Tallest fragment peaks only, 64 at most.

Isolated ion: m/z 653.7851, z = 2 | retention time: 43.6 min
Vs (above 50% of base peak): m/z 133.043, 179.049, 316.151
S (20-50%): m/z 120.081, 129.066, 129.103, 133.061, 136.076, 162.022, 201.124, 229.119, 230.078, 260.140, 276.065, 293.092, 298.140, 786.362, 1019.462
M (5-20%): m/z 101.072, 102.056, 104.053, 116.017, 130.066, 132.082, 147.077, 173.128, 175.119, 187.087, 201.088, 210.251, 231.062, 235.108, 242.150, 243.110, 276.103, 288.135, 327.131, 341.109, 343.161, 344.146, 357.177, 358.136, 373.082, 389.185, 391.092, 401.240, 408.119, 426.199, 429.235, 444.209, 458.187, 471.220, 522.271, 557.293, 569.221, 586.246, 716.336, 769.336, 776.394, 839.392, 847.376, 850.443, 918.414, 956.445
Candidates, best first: {"ISDLQNDLDNC(cam)": "99%"}
Modifications: carbamidomethylation on C11 | Formula: C51H83N15O23S | Mass error: +3.8 ppm | Bond coverage: 8 of 10 | Protein: Major antigen-like (LOC116302485, A0A6P8ILG1) | Measured neutral mass: 1305.556 Da
Ion assignments: 179.05: y1; 316.15: b3; 133.04: imm. C(cam); 293.09: y2; 201.12: b2; 276.07: y2-17; 786.36: b7; 298.14: b3-18; 444.21: internal SDLQ; 401.24: a4; 101.07: imm. Q; 343.16: internal NDL; 391.09: y3-17; 429.24: b4; 358.14: internal QND; 557.29: b5; 471.22: internal DLQN; 173.13: a2; 458.19: internal NDLD; 344.15: internal DLD; 408.12: y3; 769.34: b7-17; 357.18: internal DLQ

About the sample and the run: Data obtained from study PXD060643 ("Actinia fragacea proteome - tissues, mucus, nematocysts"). The biological material was derived from Actinia fragacea. Sample conditions: extract: SDT buffer protein extract, trypsin digest. The peptides come from proteins digested with trypsin. Spectra from Q Exactive HF, fragmentation method HCD.